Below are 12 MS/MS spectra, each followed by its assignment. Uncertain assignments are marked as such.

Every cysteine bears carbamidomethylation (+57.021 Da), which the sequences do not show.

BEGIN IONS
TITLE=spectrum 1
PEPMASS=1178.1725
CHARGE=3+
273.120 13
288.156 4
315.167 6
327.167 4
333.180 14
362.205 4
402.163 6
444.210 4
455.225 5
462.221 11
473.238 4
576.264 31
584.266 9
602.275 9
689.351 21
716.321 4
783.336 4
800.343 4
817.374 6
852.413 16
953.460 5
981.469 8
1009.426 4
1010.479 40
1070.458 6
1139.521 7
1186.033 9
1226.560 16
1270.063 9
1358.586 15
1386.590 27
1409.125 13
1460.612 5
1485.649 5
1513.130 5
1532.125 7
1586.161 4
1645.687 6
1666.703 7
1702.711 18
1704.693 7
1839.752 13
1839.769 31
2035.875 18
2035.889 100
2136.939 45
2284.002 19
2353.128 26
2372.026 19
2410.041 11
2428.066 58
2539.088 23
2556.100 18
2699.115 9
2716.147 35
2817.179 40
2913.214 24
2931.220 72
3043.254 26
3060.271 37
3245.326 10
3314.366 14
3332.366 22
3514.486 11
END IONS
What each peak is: 333.180 y3 +EGK, 462.221 y4 +E, 576.264 y5 +N, 689.351 y6 +L, 852.413 y7 +Y, 953.460 y8 +T, 1010.479 y9 +G, 1139.521 y10 +E, 1226.560 y11 +S, 1386.590 y12 +C, 1485.649 y13 +V, 1645.687 y14 +C, 1702.711 y15 +G, 1839.769 y16 +H, 2035.889 y18 +PV, 2136.939 y19 +T, 2284.002 y20 +F, 1186.033 y21^2 +S, 2428.066 y22 +G, 2556.100 y23 +Q, 2716.147 y24 +C, 1358.586 y24^2, 2817.179 y25 +T, 1409.125 y25^2, 2931.220 y26 +N, 3060.271 y27 +E, 3245.326 y29 +GQ, 3332.366 y30 +S, 1666.703 y30^2, 288.156 b3 +SLS, 473.238 b5 +GQ, 602.275 b6 +E, 716.321 b7 +N, 817.374 b8 +T, 315.167 y3-H2O, 444.210 y4-H2O, 1009.426 y18-H2O^2, 2410.041 y22-H2O, 2539.088 y23-NH3, 1270.063 y23-NH3^2, 2699.115 y24-NH3, 2913.214 y26-H2O, 3043.254 y27-NH3, 1586.161 y28-NH3^2, 3314.366 y30-H2O, 327.167 b4-H2O, 455.225 b5-H2O, 584.266 b6-H2O, 800.343 b8-NH3, 273.120 internal SGQ, 402.163 internal SGQE
First choice: SLSGQENTCQGSFTPVHGCVCSEGTYLNEEGK
Posterior probability: 99%
Could also be: none found
Calculated monoisotopic mass: 3531.4977 Da; Matched intensity: 88%; Precursor neutral mass: 3531.496 Da; Order not fixed by the main ion series: S1-L2, G4-Q5, P15-V16, E30-K32

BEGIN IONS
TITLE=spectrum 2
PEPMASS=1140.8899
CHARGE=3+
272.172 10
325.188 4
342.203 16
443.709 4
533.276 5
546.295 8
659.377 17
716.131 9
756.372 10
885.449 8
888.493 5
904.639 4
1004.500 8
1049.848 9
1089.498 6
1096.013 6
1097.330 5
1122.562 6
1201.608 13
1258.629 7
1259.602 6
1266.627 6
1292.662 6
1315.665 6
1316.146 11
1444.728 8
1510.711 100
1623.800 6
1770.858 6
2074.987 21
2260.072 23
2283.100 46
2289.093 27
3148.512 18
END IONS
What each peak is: 272.172 y2 +PR, 888.493 y8, 2074.987 y19, 2289.093 y21 +VD, 1201.608 y22^2 +I, 1258.629 y23^2 +N, 1315.665 y24^2 +N, 1510.711 b29^2, 1623.800 b31^2 +EP
First choice: SVSPYGSLNNIVDGLNSLTDHFSDLSLSSEPR
Posterior probability: 90%
Could also be: none found
Calculated monoisotopic mass: 3419.6481 Da; Matched intensity: 44%; Precursor neutral mass: 3419.648 Da; Order not fixed by the main ion series: S1-L8, V12-D13, G14-D24, L25-S29

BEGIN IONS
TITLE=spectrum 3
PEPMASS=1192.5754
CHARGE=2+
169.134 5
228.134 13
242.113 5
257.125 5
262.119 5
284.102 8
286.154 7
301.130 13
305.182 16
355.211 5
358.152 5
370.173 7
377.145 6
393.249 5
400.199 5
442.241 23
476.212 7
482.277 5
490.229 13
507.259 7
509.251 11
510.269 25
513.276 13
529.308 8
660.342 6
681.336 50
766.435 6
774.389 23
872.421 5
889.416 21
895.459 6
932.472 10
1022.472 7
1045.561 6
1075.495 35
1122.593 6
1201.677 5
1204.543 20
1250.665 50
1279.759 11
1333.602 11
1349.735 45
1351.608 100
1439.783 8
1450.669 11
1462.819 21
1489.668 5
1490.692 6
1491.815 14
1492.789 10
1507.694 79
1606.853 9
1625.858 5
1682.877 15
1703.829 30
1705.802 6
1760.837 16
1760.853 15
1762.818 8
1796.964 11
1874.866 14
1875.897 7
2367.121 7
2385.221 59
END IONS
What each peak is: 305.182 y3 +GTK, 442.241 y4 +H, 513.276 y5 +A, 660.342 y6 +F, 774.389 y7 +N, 889.416 y8 +D, 1075.495 y9 +W, 1204.543 y10 +E, 1351.608 y11 +F, 1450.669 y12 +V, 1507.694 y13 +G, 1703.829 y15 +PV, 1760.837 y16 +G, 1874.866 y17 +N, 510.269 b4, 681.336 b6 +NG, 1333.602 y11-H2O, 1489.668 y13-H2O, 1022.472 y18-NH3^2, 482.277 a4, 262.119 internal NF, 286.154 internal VW, 301.130 internal WN, 358.152 internal WNG, 377.145 internal DNF, 400.199 internal VWN
First choice: [Gln->pyro-Glu]-QIVWNGPVGVFEWDNFAHGTK
Posterior probability: 99%
Could also be: none found
Calculated monoisotopic mass: 2383.1386 Da; Matched intensity: 55%; Precursor neutral mass: 2383.136 Da; Order not fixed by the main ion series: Q1-W4, P7-V8, G19-K21

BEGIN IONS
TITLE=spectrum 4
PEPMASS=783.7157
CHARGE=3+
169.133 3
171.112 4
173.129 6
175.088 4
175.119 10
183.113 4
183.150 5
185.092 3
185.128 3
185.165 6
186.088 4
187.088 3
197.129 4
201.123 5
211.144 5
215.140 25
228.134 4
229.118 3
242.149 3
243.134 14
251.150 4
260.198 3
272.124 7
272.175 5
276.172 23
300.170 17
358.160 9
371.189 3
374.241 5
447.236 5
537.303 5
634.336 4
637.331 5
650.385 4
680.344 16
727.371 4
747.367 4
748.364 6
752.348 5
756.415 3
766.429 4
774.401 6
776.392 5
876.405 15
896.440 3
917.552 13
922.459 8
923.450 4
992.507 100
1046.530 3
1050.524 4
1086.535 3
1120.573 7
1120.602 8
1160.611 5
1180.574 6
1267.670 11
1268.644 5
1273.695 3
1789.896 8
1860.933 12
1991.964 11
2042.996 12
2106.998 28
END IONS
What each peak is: 260.198 y2 +LK, 374.241 y3 +N, 537.303 y4 +Y, 650.385 y5 +L, 917.552 y8 +PAV, 1273.695 y11 +LNE, 756.415 y13^2 +TH, 1789.896 y15 +MM[Oxidation], 1860.933 y16 +A, 1991.964 y17 +M, 2106.998 y18 +D, 243.134 b2 +IE, 358.160 b3 +D, 922.459 y16-NH3^2, 2042.996 y18-CH4SO, 215.140 a2
First choice: IEDMAMM[Oxidation]THLNEPAVLYNLK
Posterior probability: 60%
Could also be: IEDMAM[Oxidation]MTHLNEPAVLYNLK (35%)
Too few site-determining ions to place the modification firmly.
Precursor neutral mass: 2348.125 Da

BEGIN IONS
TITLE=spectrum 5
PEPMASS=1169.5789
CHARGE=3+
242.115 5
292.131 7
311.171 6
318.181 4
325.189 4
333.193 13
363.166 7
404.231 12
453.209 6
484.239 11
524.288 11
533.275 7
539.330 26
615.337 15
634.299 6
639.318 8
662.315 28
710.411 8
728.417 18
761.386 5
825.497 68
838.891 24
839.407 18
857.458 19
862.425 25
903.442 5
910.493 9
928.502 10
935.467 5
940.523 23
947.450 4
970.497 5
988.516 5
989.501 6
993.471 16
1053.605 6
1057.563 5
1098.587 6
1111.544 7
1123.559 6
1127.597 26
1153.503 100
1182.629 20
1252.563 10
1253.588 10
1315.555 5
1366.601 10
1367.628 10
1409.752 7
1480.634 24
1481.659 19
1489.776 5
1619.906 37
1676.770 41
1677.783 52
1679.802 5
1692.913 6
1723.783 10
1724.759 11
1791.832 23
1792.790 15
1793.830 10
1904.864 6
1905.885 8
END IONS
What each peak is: 333.193 y2 +WK, 404.231 y3 +A, 533.275 y4 +E, 662.315 y5 +E, 761.386 y6 +V, 862.425 y7 +T, 993.471 y8 +M, 1153.503 y9 +C, 1252.563 y10 +V, 1366.601 y11 +N, 1480.634 y12 +N, 1676.770 y14 +PV, 838.891 y14^2, 1791.832 y15 +D, 1904.864 y16 +I, 1111.544 y19^2 +GFI, 615.337 b6, 728.417 b7 +L, 857.458 b8 +E, 928.502 b9 +A, 1127.597 b11 +QA, 1489.776 b15, 242.115 b3-H2O, 484.239 b5-H2O, 710.411 b7-H2O, 910.493 b9-H2O, 292.131 internal SGF, 311.171 internal PVN, 318.181 internal GFI, 363.166 internal ASGF, 1677.783 y14+i
First choice: GTTLELLEAQAASGFIIDPVNNVCMTVEEAWK
Posterior probability: 99%
Could also be: none found
Calculated monoisotopic mass: 3505.7109 Da; Matched intensity: 58%; Precursor neutral mass: 3505.715 Da; Order not fixed by the main ion series: G1-L6, Q10-A11, A12-S13, G14-F15, P19-V20, W31-K32

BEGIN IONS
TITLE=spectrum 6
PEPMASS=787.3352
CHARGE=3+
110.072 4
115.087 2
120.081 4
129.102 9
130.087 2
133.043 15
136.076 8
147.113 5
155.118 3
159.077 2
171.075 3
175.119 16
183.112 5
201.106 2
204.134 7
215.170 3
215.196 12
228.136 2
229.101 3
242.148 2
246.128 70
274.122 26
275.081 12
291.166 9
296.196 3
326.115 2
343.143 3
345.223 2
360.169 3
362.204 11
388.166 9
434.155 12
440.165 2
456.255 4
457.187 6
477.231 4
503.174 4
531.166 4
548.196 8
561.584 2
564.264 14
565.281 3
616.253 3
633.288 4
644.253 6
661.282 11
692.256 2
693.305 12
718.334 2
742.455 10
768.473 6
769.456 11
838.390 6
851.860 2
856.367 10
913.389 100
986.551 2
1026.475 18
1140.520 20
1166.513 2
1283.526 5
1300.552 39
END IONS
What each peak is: none
First choice: unknown
Precursor neutral mass: 2358.984 Da

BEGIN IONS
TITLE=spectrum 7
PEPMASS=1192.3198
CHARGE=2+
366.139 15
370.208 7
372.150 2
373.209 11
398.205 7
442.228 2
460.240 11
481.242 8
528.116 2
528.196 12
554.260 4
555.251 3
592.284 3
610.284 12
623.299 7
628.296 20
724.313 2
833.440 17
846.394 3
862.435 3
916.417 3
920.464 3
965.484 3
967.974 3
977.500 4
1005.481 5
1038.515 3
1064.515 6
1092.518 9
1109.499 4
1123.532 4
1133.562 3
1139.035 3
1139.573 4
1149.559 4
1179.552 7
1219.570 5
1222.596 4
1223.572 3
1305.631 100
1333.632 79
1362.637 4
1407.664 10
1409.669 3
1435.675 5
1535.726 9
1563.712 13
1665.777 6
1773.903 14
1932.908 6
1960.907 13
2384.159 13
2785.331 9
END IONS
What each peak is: none
First choice: none found
Precursor neutral mass: 2382.625 Da

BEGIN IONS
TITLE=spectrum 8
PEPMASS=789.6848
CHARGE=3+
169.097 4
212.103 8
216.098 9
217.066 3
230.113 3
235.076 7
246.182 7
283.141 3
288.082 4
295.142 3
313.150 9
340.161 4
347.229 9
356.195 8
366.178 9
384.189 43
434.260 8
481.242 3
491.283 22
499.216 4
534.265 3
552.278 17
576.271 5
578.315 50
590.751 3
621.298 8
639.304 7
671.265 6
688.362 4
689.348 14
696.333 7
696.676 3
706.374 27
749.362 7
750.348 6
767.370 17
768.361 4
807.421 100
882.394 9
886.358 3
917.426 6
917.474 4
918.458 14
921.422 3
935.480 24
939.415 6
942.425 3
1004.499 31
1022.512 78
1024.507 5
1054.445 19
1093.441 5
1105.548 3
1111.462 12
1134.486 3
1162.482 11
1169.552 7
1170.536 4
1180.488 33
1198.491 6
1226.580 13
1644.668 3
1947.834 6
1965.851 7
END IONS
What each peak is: none
First choice: no peptide assigned
Precursor neutral mass: 2366.033 Da

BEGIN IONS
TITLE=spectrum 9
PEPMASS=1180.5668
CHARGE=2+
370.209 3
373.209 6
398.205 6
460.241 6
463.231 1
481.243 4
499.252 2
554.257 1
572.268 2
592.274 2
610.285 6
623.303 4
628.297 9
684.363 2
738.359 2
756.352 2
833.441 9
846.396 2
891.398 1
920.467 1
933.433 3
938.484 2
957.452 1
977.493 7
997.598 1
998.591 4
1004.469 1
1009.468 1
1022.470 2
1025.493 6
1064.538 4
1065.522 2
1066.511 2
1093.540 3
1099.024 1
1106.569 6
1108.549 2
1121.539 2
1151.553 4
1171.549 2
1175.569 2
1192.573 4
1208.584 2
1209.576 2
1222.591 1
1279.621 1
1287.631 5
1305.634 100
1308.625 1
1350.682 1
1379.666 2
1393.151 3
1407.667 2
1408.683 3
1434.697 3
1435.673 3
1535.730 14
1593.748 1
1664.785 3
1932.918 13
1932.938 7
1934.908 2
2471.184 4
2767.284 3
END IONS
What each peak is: none
First choice: not identified
Precursor neutral mass: 2359.119 Da

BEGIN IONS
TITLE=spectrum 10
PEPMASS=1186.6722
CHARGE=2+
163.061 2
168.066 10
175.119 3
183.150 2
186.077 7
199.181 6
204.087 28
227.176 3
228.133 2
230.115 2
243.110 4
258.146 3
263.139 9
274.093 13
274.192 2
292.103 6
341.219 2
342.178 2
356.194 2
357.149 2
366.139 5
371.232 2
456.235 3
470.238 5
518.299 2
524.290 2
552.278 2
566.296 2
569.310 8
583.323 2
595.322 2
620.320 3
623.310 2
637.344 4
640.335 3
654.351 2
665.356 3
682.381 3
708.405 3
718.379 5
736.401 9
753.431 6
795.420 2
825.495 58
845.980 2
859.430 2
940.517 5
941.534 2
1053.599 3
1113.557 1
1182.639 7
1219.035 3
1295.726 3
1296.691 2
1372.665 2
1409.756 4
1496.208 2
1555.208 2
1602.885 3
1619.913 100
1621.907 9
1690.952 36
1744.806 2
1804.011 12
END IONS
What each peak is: none
First choice: no peptide assigned
Precursor neutral mass: 2371.330 Da

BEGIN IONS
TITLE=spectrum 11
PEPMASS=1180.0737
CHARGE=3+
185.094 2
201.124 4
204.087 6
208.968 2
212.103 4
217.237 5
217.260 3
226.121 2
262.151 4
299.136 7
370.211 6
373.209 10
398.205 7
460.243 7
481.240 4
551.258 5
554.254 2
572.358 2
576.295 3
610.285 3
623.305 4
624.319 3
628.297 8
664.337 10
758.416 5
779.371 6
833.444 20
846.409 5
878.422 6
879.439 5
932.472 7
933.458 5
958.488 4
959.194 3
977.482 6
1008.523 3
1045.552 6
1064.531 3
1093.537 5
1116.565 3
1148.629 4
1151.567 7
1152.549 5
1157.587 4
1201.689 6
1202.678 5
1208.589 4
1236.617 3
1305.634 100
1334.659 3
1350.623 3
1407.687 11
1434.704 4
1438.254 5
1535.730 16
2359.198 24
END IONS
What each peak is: none
First choice: no reliable match
Precursor neutral mass: 3537.199 Da

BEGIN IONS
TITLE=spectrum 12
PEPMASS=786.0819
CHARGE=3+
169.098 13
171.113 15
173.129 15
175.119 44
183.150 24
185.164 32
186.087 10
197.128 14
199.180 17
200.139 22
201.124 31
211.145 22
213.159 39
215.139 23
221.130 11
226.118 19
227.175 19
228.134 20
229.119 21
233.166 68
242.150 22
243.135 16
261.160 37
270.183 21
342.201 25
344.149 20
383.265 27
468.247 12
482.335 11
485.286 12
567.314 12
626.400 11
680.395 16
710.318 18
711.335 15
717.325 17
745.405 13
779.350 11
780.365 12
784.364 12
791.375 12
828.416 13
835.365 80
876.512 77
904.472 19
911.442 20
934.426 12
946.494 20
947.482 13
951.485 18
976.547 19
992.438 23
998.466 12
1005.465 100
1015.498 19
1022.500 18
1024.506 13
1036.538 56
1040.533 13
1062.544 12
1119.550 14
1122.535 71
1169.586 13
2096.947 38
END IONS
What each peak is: none
First choice: unknown
Precursor neutral mass: 2355.224 Da

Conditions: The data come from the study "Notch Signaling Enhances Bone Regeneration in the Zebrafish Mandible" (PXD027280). Taxonomy: Danio rerio. The digest was prepared with trypsin. Instrument of acquisition: Q Exactive HF. Where isotope peaks gave a fragment's charge, it was converted to its singly charged m/z.